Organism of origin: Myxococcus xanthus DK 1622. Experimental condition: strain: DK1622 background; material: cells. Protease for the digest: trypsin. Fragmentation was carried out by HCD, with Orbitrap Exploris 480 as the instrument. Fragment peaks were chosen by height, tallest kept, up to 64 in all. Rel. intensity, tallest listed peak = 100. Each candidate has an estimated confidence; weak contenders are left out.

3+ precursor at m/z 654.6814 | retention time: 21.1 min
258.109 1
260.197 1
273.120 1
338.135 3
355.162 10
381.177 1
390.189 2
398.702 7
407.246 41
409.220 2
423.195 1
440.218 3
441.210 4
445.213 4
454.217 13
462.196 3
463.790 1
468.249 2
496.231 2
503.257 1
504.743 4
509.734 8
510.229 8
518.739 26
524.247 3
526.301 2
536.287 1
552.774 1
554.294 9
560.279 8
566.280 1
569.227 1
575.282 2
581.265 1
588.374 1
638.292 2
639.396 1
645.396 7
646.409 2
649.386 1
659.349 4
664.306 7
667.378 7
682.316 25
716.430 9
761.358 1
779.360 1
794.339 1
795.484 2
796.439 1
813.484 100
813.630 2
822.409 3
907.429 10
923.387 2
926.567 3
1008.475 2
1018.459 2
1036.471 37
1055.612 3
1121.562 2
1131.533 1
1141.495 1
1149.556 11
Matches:
1. LSAHDGTPQEIPAGSQLIK [0.99]
Monoisotopic mass: 1961.0218 Da
Error: +0.3 ppm
Share of listed intensity explained: 83%
Backbone bonds with an ion: 12 of 18
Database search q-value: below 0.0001
Source protein: Non-ribosomal peptide synthetase (MXAN_4296, Q1D4F2)
Protein's organism: Myxococcus xanthus
Measured neutral mass: 1961.022 Da
Residues whose order the peaks leave open: L1-H4, S15-L17, I18-K19
Fragment annotation: y(8) 813.484 | y(8)++ 407.246 | b(10) 1036.471 | b(10)++ 518.739 | b(7) 682.316 | b(9)++ 454.217 | b(11) 1149.556 | int. PQE 355.162 | b(9) 907.429 | y(7) 716.430 | int. PAGSQL 554.294 | b(10)-H2O++ 509.734 | b(10)-NH3++ 510.229 | y(6) 645.396 | b(7)-H2O 664.306 | int. PAGSQ 441.210 | b(9)-H2O++ 445.213 | y(9) 926.567 | y(10) 1055.612 | b(5) 524.247 | b(11)++ 575.282 | a(10) 1008.475 | b(10)-H2O 1018.459 | b(8)++ 390.189 | int. PQEI 468.249 | a(11) 1121.562 | b(4) 409.220 | b(11)-H2O++ 566.280 | y(9)++ 463.790 | int. QE 258.109 | b(6) 581.265 | int. GSQ 273.120 | y(2) 260.197 | y(5) 588.374 | b(8)-H2O 761.358
Probable co-eluting peptide: NAHSATTWSGQYVGGAEAR (3+, m/z 654.97): y(5) 503.257 | y(6) 560.279 | y(7) 659.349 | y(8) 822.409